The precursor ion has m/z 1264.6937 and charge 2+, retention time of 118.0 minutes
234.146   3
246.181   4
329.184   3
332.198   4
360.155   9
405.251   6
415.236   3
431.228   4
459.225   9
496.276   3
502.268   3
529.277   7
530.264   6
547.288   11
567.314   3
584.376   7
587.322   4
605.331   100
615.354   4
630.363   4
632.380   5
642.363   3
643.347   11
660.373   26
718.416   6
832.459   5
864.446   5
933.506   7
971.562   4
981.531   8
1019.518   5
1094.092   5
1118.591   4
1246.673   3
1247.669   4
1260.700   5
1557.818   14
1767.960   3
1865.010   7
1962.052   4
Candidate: VLEPAGPPPIPAEPVVTPEAAYVSK, strong
Mods: none
Matched intensity: 20%
Backbone bonds with an ion: 10 of 24
Protein: Adenosine deaminase domain-containing protein 1 (Adad1, Q5SUE7)
Organism: Mus musculus
Observed mass: 2527.373 Da
Matched peaks: {"234.146": "y2+", "496.276": "y4+", "864.446": "y8+", "1260.700": "y12+", "1557.818": "y15+", "1767.960": "y17+", "1865.010": "y18+", "981.531": "y19++", "1094.092": "y22++", "567.314": "b6+", "971.562": "b10+", "1962.052": "b20+"}

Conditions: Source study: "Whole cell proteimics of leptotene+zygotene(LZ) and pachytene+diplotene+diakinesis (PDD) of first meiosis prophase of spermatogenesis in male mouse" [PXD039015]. Species sampled: Mus musculus. Enzyme used for proteolysis: trypsin. Spectra from Q Exactive Plus, fragmentation method HCD.